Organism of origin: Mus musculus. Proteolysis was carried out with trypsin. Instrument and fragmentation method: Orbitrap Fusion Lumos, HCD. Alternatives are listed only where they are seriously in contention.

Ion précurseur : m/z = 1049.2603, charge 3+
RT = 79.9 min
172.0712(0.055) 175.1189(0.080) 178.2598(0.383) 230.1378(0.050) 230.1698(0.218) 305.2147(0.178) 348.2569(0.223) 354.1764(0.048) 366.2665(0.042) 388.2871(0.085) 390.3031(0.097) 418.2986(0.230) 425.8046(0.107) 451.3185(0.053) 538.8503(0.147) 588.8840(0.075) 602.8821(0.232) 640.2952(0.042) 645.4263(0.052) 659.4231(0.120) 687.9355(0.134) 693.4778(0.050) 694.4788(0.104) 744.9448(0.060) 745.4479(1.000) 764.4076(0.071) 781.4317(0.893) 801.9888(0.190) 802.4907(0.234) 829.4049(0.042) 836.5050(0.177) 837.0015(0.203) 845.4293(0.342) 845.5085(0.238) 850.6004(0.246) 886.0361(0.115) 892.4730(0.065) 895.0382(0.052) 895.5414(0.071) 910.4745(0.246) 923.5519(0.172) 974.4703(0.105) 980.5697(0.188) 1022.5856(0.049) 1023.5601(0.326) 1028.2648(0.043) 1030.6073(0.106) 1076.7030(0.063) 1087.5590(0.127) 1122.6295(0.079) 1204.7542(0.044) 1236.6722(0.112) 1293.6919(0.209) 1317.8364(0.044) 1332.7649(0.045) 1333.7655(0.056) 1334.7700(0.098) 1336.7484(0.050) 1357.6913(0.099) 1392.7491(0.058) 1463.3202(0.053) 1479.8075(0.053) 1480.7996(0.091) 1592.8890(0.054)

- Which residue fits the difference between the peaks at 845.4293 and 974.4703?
  The distance between the peaks is 129.0410, which fits the residue mass of glutamate (E), 129.0426.

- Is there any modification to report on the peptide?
  Yes (a TMTpro tag on the N-terminus, a TMTpro tag on K2 and oxidation on M23).

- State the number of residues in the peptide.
  25 amino acid residues.

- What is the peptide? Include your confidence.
  [+304.2071]-LK[+304.2071]PEQLGDISVGNVLEPGAGAVM[+15.9949]AR
ID confidence: confident

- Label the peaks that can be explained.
  - y1, 175.12
- y9, 845.43
- y10, 974.47
- y11, 1087.56
- y14, 1357.69
- b1, 418.30
- b2, 850.60
- b2²⁺, 425.80
- b4, 1076.70
- b4²⁺, 538.85
- b5, 1204.75
- b5²⁺, 602.88
- b6, 1317.84
- b6²⁺, 659.42
- b7²⁺, 687.94
- b8²⁺, 745.45
- b9²⁺, 801.99
- b10²⁺, 845.51
- b11²⁺, 895.04
- b12²⁺, 923.55
- b13²⁺, 980.57
- y9-CH4SO, 781.43
- y10-CH4SO, 910.47
- y11-CH4SO, 1023.56
- y12-CH4SO, 1122.63
- y13-CH4SO, 1236.67
- y14-CH4SO, 1293.69
- b10-H2O²⁺, 836.51
- b11-H2O²⁺, 886.04
- a1, 390.30
- int GN, 172.07
- int PGAGA, 354.18
- int PEQLGD, 640.30
- cleaved tag, 305.21
- b9²⁺ iso1, 802.49
- b10-H2O²⁺ iso1, 837.00
- b11²⁺ iso1, 895.54

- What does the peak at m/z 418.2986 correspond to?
  Ion b1 is the peak at m/z 418.2986: the first residue (L), charge 1+.

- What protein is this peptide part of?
  3-ketoacyl-CoA thiolase A, peroxisomal (Acaa1a, Q921H8), residues 78 to 102.